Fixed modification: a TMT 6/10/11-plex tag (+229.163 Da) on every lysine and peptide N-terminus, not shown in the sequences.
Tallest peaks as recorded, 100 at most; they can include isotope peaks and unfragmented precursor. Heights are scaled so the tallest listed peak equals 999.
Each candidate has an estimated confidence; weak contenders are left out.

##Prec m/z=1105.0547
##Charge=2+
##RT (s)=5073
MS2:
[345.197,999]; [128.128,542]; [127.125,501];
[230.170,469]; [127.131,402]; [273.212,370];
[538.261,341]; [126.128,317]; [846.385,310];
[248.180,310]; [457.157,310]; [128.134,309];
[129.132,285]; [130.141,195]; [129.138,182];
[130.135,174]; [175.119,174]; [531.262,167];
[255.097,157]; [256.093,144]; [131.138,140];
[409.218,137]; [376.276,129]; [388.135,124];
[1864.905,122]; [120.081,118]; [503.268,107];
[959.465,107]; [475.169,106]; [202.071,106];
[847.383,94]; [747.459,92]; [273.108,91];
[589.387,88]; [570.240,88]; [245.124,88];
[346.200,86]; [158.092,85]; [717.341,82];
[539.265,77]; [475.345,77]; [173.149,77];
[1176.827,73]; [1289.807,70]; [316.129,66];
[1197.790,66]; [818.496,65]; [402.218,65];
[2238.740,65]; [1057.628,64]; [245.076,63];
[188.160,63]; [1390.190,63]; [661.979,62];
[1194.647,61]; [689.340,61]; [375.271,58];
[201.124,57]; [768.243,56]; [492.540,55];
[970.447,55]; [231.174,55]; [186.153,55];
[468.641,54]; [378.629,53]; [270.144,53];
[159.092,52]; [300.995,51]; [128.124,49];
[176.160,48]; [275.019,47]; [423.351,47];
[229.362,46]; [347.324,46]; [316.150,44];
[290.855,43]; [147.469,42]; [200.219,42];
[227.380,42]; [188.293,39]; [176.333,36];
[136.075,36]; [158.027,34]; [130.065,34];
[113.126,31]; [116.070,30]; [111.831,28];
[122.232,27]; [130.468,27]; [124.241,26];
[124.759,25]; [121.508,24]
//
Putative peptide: N[Deamidated]GEWEIVQGLSIDEFSR
Confidence: 99%
Modifications: deamidation on N1; Theoretical neutral mass: 2208.0902 Da; Matched intensity: 61%; Bonds covered: 9 of 16; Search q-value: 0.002; Source protein: Malate dehydrogenase (KIW84_063608, A0A9D5A7Y5); Location: 294-310; Precursor neutral mass: 2208.095 Da; Residues whose order the peaks leave open: V7-D13, F15-S16
Peak identities: 120.081 [imm. F], 126.128 [tag reporter], 127.125 [tag reporter], 127.131 [tag reporter], 128.124 [tag reporter], 128.128 [tag reporter], 128.134 [tag reporter], 129.132 [tag reporter], 129.138 [tag reporter], 130.135 [tag reporter], 130.141 [tag reporter], 131.138 [tag reporter], 158.092 [y1-NH3], 159.092 [imm. W], 175.119 [y1], 230.170 [tag ion], 231.174 [tag ion isotope], 245.124 [y2-NH3], 316.150 [int SID], 345.197 [b1], 346.200 [b1 isotope], 402.218 [b2], 409.218 [y3], 503.268 [a3], 531.262 [b3], 538.261 [y4], 539.265 [y4 isotope], 689.340 [a4], 717.341 [b4], 846.385 [b5], 847.383 [b5 isotope], 959.465 [b6], 1864.905 [y16]

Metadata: Sample source (organism): Lathyrus oleraceus subsp. oleraceus. Digestion was done with trypsin. MS2 spectra: HCD, acquired on Q Exactive.